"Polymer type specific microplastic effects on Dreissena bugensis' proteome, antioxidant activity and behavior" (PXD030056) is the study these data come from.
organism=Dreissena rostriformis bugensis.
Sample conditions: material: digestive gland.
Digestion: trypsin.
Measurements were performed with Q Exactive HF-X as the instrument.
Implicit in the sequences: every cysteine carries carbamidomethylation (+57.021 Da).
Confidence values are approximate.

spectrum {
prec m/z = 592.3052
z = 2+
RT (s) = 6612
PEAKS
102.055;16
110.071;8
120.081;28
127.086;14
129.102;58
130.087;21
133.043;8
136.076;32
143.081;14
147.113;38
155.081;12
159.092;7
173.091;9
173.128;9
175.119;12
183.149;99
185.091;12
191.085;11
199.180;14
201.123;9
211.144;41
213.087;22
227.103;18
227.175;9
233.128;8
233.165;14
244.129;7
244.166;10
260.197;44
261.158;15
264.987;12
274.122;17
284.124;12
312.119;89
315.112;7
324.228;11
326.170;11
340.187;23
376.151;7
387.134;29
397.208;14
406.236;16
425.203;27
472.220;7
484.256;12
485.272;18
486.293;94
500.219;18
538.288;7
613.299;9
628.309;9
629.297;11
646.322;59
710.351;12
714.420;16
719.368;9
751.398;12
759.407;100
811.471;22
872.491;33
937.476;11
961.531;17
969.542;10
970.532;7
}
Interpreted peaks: y1+ +K 147.11, y2+ +I 260.20, y4+ +PE 486.29, y5+ +C 646.32, y6+ +L 759.41, y7+ +I 872.49, y8+ +P 969.54, y8++ 485.27, b3+ +[Acetyl]-GDP 312.12, b4+ +I 425.20, b5+ +L 538.29, y1-H2O+ 129.10, y1-NH3+ 130.09, y5-H2O+ 628.31, y5-NH3+ 629.30, a3+ 284.12, a4+ 397.21, internal-PI-CO 183.15, internal-DP-CO 185.09, internal-IL-CO 199.18, internal-PI 211.14, internal-DP 213.09, internal-PE 227.10, internal-IL 227.18, internal-LC 274.12, internal-PIL 324.23, internal-DPI 326.17, internal-PEI 340.19, internal-CPE 387.13, internal-PILC 484.26, internal-LCPE 500.22, internal-PILCPE 710.35, imm(E) 102.06, imm(C(cam)) 133.04
Ranked matches:
  [Acetyl]-GDPILCPEIK (0.99)
Elemental formula: C52H86N12O17S | Error: +0.3 ppm | Explained intensity: 73% | Bonds covered: 7 of 9 | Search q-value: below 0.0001 | Protein match: Aldehyde dehydrogenase domain-containing protein (DPMN_137924, A0A9D4G3C8) | Measured neutral mass: 1182.596 Da | Residues the ladder does not order: G1-D2, P7-E8